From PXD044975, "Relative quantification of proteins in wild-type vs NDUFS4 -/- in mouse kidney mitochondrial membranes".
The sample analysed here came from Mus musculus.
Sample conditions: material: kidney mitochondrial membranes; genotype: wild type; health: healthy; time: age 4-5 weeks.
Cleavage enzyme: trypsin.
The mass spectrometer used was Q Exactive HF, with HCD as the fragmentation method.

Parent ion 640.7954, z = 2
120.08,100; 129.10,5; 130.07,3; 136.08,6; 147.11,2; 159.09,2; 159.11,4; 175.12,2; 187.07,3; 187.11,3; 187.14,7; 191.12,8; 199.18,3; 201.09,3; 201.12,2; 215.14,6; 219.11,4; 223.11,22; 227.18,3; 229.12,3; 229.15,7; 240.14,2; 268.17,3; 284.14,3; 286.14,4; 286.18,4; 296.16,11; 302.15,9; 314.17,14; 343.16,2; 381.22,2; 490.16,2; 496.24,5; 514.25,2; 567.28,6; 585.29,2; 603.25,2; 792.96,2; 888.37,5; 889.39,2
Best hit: EGVLDAMGDVAFG
Estimated confidence: 0.99
PTMs: none
Matched intensity: 61%
Bonds covered: 6 of 12
From protein: Carboxylesterase 1F (Ces1f, Q91WU0)
Position in protein: 413-425
Peptide ends: one end was not made by the enzyme
Stretches of unproven order: E1-G2, L4-D5, M7-D9, V10-A11, F12-G13
Explained peaks:
* 223.11 = y2
* 187.07 = b2
* 286.14 = b3
* 514.25 = b5
* 585.29 = b6
* 888.37 = b9
* 381.22 = b4-H2O
* 496.24 = b5-H2O
* 567.28 = b6-H2O
* 191.12 = internal AF-CO
* 201.12 = internal LD-CO
* 219.11 = internal AF
* 229.12 = internal LD
* 343.16 = internal GDVA
* 120.08 = imm(F)